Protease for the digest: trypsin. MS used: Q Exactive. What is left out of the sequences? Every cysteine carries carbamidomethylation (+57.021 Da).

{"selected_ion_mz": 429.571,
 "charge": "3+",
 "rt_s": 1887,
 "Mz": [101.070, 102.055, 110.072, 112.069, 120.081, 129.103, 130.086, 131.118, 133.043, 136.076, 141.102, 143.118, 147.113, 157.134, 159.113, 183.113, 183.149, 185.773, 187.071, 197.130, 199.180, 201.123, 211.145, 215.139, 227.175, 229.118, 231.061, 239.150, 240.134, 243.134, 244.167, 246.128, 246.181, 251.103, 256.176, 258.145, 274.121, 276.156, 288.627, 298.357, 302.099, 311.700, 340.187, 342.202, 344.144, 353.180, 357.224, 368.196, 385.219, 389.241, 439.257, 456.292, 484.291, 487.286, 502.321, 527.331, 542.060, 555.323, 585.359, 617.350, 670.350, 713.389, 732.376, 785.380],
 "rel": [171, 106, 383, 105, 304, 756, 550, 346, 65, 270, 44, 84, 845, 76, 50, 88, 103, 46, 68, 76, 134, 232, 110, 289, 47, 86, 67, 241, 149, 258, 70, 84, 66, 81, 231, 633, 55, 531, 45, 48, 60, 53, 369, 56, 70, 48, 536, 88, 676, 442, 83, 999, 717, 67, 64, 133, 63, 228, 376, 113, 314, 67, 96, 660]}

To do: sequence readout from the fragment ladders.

Precursor neutral mass is 1285.691 Da (m/z 429.571, charge state 3+).

y ions: C-terminus first, starting mass water plus a proton (19.018):
y1 147.113: +128.095 = K
y2 276.156: +129.043 = E
y3 389.241: +113.085 = L/I
y4 502.321: +113.080 = L/I
y5 617.350: +115.029 = D
y6 732.376: +115.026 = D
Last y -> MH+ (whole peptide): 554.32 = a gap that this step does not resolve

In the b series, reading runs from the N-terminus and begins at a proton (1.007):
b2 256.176: +255.169 = possibly R + V
b3 385.219: +129.043 = E
b4 484.291: +99.072 = V
b5 555.323: +71.032 = A
b6 670.350: +115.027 = D
b7 785.380: +115.030 = D

These singly charged ions give only part of the sequence: (255.169 Da)EVADDLLEK. L is written for L/I.

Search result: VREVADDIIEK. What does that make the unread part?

VR weighs 255.170, for the gap of 255.169.
Whole peptide: calculated 1285.688 Da, measured 1285.691.

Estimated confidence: 0.99
Explained peaks: immonium E 102.055, b2-NH3²⁺ 120.081, y1-H2O 129.103, y1-NH3 130.086, y1 147.113, int. AD 187.071, int. II-CO 199.180, int. EV-CO 201.123, int. IE-CO 215.139, int. II 227.175, int. EV 229.118, int. DD 231.061, b2-NH3 239.150, int. IE 243.134, b2 256.176, y2-H2O 258.145, y2 276.156, int. ADD 302.099, int. DII 342.202, int. DDI 344.144, a3 357.224, b3-NH3 368.196, b3 385.219, y3 389.241, a4 456.292, b4 484.291, y4 502.321, a5 527.331, b5 555.323, y5 617.350, b6 670.350, y6 732.376, b7 785.380